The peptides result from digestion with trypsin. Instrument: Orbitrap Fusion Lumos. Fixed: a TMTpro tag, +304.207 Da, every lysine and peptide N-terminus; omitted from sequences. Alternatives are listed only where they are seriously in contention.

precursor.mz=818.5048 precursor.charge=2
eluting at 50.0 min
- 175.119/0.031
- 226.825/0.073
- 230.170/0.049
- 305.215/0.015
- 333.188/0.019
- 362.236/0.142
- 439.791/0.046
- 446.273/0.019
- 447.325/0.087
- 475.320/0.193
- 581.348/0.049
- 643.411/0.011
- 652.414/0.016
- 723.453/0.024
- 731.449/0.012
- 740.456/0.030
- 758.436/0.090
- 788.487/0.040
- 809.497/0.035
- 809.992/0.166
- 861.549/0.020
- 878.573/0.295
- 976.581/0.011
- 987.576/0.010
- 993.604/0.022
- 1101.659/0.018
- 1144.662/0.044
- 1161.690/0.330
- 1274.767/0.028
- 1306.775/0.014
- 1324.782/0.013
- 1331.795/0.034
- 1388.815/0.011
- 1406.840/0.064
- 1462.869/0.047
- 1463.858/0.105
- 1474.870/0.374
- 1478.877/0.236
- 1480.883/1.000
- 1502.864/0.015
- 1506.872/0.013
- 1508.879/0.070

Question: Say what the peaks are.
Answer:
y_1 +R: 175.12
y_3 +SA: 333.19
y_4 +I: 446.27
y_5 +K: 878.57
y_5++: 439.79
y_6 +D: 993.60
y_8 +PA: 1161.69
y_8++: 581.35
y_9 +I: 1274.77
b_1 +G: 362.24
b_2 +I: 475.32
b_4 +PA: 643.41
b_5 +D: 758.44
b_7++ +KI: 652.41
b_9++ +SA: 731.45
y_5-NH3: 861.55
y_6-NH3: 976.58
y_8-NH3: 1144.66
a_2: 447.33
precursor-H2O++: 809.50
precursor-NH3++: 809.99
tag ion: 305.22

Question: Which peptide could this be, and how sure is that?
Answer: GIPADKISAR
How sure: almost certain

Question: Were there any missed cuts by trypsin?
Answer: After K6; 1 in total.

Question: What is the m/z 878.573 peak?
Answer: The m/z 878.573 peak is y_5, meaning the last 5 residues (KISAR), charge 1+.

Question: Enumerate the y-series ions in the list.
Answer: y1, y3, y4, y5, y6, y8 and y9.